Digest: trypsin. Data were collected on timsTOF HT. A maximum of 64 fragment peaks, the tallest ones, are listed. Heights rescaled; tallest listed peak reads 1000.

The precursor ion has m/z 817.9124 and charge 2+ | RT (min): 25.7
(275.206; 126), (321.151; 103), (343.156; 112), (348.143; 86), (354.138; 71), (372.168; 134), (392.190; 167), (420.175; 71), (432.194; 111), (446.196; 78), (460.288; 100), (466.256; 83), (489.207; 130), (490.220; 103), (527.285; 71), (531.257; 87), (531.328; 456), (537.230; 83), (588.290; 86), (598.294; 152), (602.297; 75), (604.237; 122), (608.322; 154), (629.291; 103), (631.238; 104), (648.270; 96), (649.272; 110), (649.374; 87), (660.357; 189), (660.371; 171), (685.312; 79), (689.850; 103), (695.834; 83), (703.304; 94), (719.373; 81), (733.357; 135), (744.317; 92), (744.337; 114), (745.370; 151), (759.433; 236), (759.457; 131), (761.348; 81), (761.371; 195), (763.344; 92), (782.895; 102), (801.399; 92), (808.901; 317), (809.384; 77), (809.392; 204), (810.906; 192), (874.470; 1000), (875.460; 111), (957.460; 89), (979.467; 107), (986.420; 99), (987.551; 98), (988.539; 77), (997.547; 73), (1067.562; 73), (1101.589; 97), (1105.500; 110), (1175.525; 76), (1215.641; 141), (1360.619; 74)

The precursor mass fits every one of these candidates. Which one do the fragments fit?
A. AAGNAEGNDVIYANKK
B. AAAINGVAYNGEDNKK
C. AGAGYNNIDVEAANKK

Answer: C, AGAGYNNIDVEAANKK. Ion matches (b and y): 4 for A, 2 for B and 15 for C.

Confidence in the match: 99%
What each peak is: 874.470 y8; 531.328 y5; 808.901 prec-H2O++; 759.433 y7; 809.392 prec-NH3++; 660.371 y6; 608.322 y11++; 745.370 y14-NH3++; 1215.641 y11; 275.206 y2; 744.337 b8-NH3; 631.238 b7-NH3; 689.850 y12++; 460.288 y4; 987.551 y9; 1101.589 y10; 648.270 b7; 957.460 b10-H2O; 761.348 b8; 1175.525 b12; 1360.619 b14